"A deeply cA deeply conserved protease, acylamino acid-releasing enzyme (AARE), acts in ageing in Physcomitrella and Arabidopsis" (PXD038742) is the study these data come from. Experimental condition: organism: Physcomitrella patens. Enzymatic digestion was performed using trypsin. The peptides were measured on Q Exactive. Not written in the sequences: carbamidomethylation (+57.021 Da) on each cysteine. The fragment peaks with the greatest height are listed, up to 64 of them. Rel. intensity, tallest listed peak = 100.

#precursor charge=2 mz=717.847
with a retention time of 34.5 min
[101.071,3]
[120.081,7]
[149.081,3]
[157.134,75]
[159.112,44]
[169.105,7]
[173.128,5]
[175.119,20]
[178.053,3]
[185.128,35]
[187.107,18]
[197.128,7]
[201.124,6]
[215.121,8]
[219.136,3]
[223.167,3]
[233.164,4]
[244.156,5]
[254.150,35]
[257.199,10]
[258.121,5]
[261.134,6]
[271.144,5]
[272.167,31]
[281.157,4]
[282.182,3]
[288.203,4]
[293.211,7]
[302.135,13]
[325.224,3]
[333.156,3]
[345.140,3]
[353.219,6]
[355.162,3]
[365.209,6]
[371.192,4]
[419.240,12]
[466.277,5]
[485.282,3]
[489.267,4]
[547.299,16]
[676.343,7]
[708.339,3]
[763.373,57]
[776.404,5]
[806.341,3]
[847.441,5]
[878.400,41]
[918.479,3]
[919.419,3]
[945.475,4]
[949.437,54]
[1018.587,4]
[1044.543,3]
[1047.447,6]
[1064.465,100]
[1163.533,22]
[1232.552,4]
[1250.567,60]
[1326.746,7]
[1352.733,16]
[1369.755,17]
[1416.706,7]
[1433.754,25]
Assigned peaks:
mz,ion
175.119,y1
419.240,y3
547.299,y4
676.343,y5
763.373,y6
878.400,y7
949.437,y8
1064.465,y9
1250.567,y11
185.128,b2
1047.447,y9-NH3
1232.552,y11-H2O
254.150,b3-H2O
353.219,b4-H2O
157.134,a2
159.112,int. SV-CO
173.128,int. IS-CO
187.107,int. SV
201.124,int. IS
302.135,int. SVD
345.140,int. SEQ
101.071,immonium Q
120.081,immonium F
Best hit: AISVDADSEQFPR 99%
Elemental formula: C61H95N17O23; From protein: Formamidopyrimidine-DNA glycosylase catalytic domain-containing protein (LOC112285495, A0A2K1K8K5); Position in protein: 227-239; Order not fixed by the main ion series: A1-I2, S3-V4, F11-P12